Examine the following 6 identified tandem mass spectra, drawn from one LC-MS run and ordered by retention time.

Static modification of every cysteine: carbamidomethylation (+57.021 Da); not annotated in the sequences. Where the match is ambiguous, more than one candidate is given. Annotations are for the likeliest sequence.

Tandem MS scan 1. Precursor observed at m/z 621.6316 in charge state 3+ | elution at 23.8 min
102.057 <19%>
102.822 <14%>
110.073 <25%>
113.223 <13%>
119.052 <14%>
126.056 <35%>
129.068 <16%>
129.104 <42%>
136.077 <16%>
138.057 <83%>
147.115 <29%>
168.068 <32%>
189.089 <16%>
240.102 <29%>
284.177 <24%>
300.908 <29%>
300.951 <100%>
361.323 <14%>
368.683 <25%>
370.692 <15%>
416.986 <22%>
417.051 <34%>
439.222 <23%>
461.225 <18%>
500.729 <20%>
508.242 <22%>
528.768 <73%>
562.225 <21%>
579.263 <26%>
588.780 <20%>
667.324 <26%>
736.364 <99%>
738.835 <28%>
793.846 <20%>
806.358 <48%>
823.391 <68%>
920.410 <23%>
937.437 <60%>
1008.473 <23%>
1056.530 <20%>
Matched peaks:
| m/z | ion |
|---|---|
| 147.115 | y1 |
| 439.222 | y3 |
| 736.364 | y6 |
| 368.683 | y6++ |
| 823.391 | y7 |
| 937.437 | y8 |
| 1008.473 | y9 |
| 667.324 | b6 |
| 129.104 | y1-H2O |
| 806.358 | y7-NH3 |
| 920.410 | y8-NH3 |
| 102.057 | E immonium |
| 110.073 | H immonium |
| 136.077 | Y immonium |
Sequences that fit:
#1 HKNSAETSANSPEAYEK 0.90
Monoisotopic mass: 1861.8442 Da
Intensity explained: 41%

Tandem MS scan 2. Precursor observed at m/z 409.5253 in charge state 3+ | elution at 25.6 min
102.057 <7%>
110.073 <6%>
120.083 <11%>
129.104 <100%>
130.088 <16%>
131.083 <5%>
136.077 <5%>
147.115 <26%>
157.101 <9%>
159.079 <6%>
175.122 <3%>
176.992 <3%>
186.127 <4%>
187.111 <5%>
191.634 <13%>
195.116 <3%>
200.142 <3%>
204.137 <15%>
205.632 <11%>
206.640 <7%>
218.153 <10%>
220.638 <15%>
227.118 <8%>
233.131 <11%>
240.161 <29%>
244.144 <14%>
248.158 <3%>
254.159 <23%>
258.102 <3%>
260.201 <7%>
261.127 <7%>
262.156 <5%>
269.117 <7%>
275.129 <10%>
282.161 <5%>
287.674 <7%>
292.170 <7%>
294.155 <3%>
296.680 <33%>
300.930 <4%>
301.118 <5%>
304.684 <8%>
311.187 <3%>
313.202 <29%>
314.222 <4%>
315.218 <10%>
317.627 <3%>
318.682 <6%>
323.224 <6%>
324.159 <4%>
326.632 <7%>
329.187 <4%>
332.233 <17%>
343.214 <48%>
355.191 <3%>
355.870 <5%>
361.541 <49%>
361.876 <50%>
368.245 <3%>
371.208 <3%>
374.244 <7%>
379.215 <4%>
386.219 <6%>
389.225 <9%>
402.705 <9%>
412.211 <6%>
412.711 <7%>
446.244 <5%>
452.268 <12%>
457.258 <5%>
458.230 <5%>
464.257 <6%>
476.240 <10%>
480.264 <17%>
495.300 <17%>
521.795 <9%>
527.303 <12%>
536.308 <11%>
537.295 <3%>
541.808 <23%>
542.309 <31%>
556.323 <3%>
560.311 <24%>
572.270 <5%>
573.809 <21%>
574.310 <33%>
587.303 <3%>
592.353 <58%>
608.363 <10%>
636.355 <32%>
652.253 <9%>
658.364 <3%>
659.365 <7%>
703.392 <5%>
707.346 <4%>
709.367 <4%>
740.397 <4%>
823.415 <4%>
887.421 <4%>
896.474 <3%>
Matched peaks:
| m/z | ion |
|---|---|
| 147.115 | y1 |
| 218.153 | y2 |
| 476.240 | y4 |
| 275.129 | b2 |
| 269.117 | b4++ |
| 652.253 | b5 |
| 326.632 | b5++ |
| 129.104 | y1-H2O |
| 130.088 | y1-NH3 |
| 200.142 | y2-H2O |
| 329.187 | y3-H2O |
| 458.230 | y4-H2O |
| 317.627 | b5-H2O++ |
| 102.057 | E immonium |
| 110.073 | H immonium |
| 120.083 | F immonium |
Sequences that fit:
#1 HHFDDVEEAK 0.90
Monoisotopic mass: 1225.5364 Da
Intensity explained: 20%
Species: Carnobacterium maltaromaticum
Apparently also in the isolation window: GVRPPEPYKGK [z=3] - b2 157.101, y2 204.137, b3 313.202, y3 332.233, y4 495.300, y5 592.353, b6 636.355, b8 896.474

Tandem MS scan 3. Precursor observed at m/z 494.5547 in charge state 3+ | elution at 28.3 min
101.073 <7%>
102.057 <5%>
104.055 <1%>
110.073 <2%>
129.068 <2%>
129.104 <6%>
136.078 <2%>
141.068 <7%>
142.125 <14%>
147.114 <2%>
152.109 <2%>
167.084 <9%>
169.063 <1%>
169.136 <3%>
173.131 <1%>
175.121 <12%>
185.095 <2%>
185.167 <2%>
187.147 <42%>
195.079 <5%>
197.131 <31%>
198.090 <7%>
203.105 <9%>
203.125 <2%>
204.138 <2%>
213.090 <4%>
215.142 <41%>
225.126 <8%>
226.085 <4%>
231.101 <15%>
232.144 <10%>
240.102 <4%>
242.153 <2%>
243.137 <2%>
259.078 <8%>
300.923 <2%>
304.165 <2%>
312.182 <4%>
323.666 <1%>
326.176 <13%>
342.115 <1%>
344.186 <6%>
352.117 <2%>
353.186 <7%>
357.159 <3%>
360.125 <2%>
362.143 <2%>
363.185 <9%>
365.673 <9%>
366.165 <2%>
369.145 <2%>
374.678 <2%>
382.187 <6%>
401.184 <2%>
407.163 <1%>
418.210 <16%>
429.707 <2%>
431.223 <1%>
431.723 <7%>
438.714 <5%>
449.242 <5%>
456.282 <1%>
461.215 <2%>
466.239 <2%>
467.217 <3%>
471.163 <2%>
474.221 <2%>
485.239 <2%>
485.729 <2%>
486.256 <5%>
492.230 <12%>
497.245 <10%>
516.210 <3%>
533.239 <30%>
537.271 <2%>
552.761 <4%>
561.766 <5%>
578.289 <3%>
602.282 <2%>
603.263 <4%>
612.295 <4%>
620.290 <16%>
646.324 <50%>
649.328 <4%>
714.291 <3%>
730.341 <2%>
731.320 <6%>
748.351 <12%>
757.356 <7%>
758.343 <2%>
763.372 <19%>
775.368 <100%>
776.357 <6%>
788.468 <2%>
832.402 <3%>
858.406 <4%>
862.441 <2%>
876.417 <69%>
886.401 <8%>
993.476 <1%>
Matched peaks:
| m/z | ion |
|---|---|
| 175.121 | y1 |
| 312.182 | y2 |
| 449.242 | y3 |
| 225.126 | y3++ |
| 578.289 | y4 |
| 649.328 | y5 |
| 763.372 | y6 |
| 382.187 | y6++ |
| 862.441 | y7 |
| 431.723 | y7++ |
| 993.476 | y8 |
| 497.245 | y8++ |
| 561.766 | y9++ |
| 612.295 | y10++ |
| 259.078 | b2 |
| 360.125 | b3 |
| 552.761 | y9-H2O++ |
| 195.079 | b2-CH4SO |
| 342.115 | b3-H2O |
| 471.163 | b4-H2O |
| 101.073 | Q immonium |
| 102.057 | E immonium |
| 104.055 | M immonium |
| 110.073 | H immonium |
Sequences that fit:
#1 [Gln->pyro-Glu]-QM[Oxidation]TEMVNAEHHR 0.90
Monoisotopic mass: 1480.6187 Da
Intensity explained: 16%
Species: Carnobacterium maltaromaticum

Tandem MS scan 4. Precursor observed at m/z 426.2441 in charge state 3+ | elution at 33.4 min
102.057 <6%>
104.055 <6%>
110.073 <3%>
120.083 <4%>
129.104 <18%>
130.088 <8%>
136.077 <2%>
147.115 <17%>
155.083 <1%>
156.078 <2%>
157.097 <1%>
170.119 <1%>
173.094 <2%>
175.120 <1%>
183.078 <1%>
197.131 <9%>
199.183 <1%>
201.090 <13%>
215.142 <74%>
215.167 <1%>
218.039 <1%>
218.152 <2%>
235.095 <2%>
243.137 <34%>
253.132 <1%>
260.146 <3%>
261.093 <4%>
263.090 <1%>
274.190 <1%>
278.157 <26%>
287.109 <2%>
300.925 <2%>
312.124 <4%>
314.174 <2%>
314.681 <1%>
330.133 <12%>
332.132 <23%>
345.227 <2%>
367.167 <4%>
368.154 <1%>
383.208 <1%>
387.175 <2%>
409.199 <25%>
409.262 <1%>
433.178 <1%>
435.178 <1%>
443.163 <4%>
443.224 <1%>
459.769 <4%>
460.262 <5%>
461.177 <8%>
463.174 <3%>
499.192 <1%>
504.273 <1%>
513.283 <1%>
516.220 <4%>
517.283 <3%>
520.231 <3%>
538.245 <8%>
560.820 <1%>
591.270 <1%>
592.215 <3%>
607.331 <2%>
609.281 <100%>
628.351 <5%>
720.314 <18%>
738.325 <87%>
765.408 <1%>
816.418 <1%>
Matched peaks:
| m/z | ion |
|---|---|
| 175.120 | y1 |
| 274.190 | y2 |
| 628.351 | y5 |
| 314.681 | y5++ |
| 765.408 | y6 |
| 383.208 | y6++ |
| 504.273 | y8++ |
| 560.820 | y9++ |
| 157.097 | b2 |
| 513.283 | y4-H2O |
| 129.104 | a2 |
| 102.057 | E immonium |
| 110.073 | H immonium |
Sequences that fit:
#1 GVIIEHPQEVR 0.90
Monoisotopic mass: 1275.6935 Da
Intensity explained: 7%
Species: Carnobacterium maltaromaticum

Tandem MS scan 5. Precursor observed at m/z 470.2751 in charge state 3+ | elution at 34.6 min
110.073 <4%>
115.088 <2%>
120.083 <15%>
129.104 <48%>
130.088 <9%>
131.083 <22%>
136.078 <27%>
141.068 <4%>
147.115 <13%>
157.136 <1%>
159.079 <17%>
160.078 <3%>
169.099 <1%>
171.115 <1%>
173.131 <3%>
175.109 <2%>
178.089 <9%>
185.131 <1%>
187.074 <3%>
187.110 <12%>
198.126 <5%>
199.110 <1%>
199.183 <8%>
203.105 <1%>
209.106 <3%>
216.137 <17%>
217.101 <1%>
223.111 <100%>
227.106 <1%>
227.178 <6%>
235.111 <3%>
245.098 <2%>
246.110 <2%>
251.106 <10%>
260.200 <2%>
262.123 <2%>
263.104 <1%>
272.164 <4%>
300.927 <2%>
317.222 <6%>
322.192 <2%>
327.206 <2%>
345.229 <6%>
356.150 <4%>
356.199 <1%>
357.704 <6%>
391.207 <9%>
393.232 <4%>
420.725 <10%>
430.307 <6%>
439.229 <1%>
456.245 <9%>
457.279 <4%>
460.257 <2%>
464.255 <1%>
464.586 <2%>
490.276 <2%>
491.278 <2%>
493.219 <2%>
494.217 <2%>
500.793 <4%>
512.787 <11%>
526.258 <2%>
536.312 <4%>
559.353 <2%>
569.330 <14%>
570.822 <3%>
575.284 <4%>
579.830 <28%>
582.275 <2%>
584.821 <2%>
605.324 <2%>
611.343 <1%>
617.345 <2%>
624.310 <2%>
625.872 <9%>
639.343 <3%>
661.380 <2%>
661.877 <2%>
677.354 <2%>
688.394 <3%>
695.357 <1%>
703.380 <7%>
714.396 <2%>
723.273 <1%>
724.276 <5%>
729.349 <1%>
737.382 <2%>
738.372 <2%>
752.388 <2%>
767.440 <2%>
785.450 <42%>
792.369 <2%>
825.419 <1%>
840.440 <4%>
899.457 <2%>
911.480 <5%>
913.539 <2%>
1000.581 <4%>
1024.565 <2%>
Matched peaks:
| m/z | ion |
|---|---|
| 345.229 | y3 |
| 460.257 | y4 |
| 575.284 | y5 |
| 703.380 | y6 |
| 840.440 | y7 |
| 420.725 | y7++ |
| 911.480 | y8 |
| 456.245 | y8++ |
| 1024.565 | y9 |
| 512.787 | y9++ |
| 569.330 | y10++ |
| 625.872 | y11++ |
| 159.079 | b2 |
| 272.164 | b3 |
| 141.068 | b2-H2O |
| 131.083 | a2 |
| 322.192 | internal-IAH |
| 110.073 | H immonium |
Sequences that fit:
#1 SALLIAHKDDIGR 0.99
Monoisotopic mass: 1407.7834 Da
Intensity explained: 21%
Species: Carnobacterium maltaromaticum

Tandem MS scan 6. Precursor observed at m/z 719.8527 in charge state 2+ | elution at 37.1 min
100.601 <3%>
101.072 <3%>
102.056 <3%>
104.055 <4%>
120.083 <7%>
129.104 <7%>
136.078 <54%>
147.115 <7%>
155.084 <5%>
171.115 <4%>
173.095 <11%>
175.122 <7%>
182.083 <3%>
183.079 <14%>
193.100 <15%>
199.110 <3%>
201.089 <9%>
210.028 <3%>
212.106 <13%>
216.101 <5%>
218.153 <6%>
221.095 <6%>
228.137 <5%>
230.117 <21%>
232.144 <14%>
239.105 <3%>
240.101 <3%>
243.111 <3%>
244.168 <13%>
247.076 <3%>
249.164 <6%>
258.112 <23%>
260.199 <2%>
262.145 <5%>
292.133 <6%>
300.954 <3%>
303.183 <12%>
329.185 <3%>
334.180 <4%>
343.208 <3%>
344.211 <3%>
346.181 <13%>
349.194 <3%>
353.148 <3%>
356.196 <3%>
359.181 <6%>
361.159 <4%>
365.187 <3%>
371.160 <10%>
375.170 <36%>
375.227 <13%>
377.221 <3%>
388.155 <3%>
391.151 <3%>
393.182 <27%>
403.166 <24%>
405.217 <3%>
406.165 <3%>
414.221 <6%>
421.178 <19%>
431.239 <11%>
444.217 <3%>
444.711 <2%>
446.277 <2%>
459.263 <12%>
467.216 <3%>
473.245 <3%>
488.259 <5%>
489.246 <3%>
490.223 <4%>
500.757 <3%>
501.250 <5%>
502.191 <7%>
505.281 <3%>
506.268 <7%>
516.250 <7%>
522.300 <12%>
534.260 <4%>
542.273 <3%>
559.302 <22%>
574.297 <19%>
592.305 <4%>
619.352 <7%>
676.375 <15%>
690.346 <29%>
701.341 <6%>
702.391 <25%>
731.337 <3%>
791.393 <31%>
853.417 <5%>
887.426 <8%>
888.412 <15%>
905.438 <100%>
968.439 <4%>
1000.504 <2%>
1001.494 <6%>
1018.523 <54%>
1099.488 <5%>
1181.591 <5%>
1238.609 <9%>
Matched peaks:
| m/z | ion |
|---|---|
| 175.122 | y1 |
| 232.144 | y2 |
| 303.183 | y3 |
| 431.239 | y4 |
| 559.302 | y5 |
| 690.346 | y6 |
| 791.393 | y7 |
| 905.438 | y8 |
| 1018.523 | y9 |
| 1181.591 | y10 |
| 1238.609 | y11 |
| 201.089 | b2 |
| 258.112 | b3 |
| 421.178 | b4 |
| 534.260 | b5 |
| 542.273 | y5-NH3 |
| 887.426 | y8-H2O |
| 888.412 | y8-NH3 |
| 444.217 | y8-H2O++ |
| 444.711 | y8-NH3++ |
| 1000.504 | y9-H2O |
| 1001.494 | y9-NH3 |
| 500.757 | y9-H2O++ |
| 501.250 | y9-NH3++ |
| 183.079 | b2-H2O |
| 240.101 | b3-H2O |
| 403.166 | b4-H2O |
| 516.250 | b5-H2O |
| 102.056 | a1 |
| 173.095 | a2 |
| 230.117 | a3 |
| 393.182 | a4 |
| 506.268 | a5 |
| 193.100 | internal-GY-CO |
| 216.101 | internal-NT |
| 221.095 | internal-GY |
| 228.137 | internal-IN |
| 292.133 | internal-AGY |
| 329.185 | internal-INT |
| 334.180 | internal-GYI |
| 361.159 | internal-TMQ |
| 405.217 | internal-AGYI |
| 101.072 | Q immonium |
| 104.055 | M immonium |
| 136.078 | Y immonium |
Sequences that fit:
#1 EAGYINTMQQAGR 0.99
Monoisotopic mass: 1437.6671 Da
Intensity explained: 64%
Species: Carnobacterium maltaromaticum

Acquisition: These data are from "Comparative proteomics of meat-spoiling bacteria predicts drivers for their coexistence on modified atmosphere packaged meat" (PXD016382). Experimental condition: material: bacterial cells; medium: meat simulation medium; time: exponential growth phase. For digestion, trypsin was used. Spectra were acquired by HCD fragmentation; the instrument was Q Exactive HF-X.